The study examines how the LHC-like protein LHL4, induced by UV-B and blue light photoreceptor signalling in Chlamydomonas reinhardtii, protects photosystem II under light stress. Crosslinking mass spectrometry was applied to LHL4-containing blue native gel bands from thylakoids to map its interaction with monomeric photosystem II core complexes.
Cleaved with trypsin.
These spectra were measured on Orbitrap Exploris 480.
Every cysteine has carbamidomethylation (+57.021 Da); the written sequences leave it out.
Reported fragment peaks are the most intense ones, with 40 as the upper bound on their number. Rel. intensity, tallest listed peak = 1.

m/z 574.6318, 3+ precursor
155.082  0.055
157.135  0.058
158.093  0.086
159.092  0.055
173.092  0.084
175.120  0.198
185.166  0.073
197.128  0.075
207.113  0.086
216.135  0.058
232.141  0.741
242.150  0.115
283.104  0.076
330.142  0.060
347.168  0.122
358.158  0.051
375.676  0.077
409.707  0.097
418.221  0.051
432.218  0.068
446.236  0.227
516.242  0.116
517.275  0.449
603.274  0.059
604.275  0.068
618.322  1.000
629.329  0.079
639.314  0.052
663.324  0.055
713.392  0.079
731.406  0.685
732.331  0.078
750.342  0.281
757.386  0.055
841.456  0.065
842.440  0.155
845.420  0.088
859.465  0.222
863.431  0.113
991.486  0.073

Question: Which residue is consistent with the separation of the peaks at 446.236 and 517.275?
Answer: Gap: 71.039 | Match: alanine (A) | Residue mass: 71.037

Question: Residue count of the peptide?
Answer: 16 residues in total.

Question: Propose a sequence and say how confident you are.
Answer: FSKDGSQLQLTAVDGR (confidence 99%)

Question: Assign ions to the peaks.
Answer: internal-TA-H2O = 155.082; y(1)-NH3 = 158.093; internal-TA = 173.092; y(1) = 175.120; a(2) = 207.113; internal-SK = 216.135; y(2) = 232.141; internal-QL = 242.150; y(3)-NH3 = 330.142; y(3) = 347.168; b(7)^2 = 375.676; b(8)^2 = 432.218; y(4) = 446.236; y(5) = 517.275; b(6)-H2O = 604.275; y(6) = 618.322; y(7)-H2O = 713.392; y(7) = 731.406; b(7)-H2O = 732.331; b(7) = 750.342; y(8)-H2O = 841.456; y(8)-NH3 = 842.440; b(8)-H2O = 845.420; y(8) = 859.465; b(8) = 863.431; b(9) = 991.486